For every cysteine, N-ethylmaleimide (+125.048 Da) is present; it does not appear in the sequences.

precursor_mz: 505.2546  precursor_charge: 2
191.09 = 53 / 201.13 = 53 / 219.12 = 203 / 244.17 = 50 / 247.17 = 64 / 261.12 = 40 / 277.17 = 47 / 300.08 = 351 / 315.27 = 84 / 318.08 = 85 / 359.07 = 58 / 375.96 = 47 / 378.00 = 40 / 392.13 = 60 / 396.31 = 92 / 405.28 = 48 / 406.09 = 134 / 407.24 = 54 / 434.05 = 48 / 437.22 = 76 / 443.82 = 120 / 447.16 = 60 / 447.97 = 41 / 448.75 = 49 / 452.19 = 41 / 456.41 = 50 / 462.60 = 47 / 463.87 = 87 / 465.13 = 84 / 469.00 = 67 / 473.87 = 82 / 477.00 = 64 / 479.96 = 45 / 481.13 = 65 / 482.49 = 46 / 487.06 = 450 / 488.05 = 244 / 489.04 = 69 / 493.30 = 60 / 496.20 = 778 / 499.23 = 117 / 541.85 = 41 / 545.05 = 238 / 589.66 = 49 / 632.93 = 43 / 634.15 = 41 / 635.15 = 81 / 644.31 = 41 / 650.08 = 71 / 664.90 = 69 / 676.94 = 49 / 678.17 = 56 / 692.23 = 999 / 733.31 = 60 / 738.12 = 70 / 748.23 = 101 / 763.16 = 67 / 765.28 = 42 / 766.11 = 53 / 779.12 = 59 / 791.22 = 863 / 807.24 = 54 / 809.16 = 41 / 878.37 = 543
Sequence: MSVFTEAPK
Match confidence: 0.99
Monoisotopic mass: 1008.4950 Da
Precursor mass error: -0.4 ppm
Neutral mass: 1008.495 Da
Peptide ends: one end was not made by the enzyme
Order not fixed by the main ion series: T5-E6, P8-K9
Marked peaks:
mz,ion
191.09,a2
201.13,b2-H2O
219.12,b2
244.17,y2
300.08,b3-H2O
315.27,y3
318.08,b3
396.31,y7^2
447.16,b4-H2O
465.13,b4
496.20,parent-H2O^2
545.05,y5
692.23,y6
748.23,b7-H2O
791.22,y7
878.37,y8

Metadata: The proteins underwent trypsin digestion. The instrument in this experiment was Orbitrap Fusion Lumos; ions were fragmented by CID. Low-resolution MS/MS; allow 0.5 m/z on fragment masses.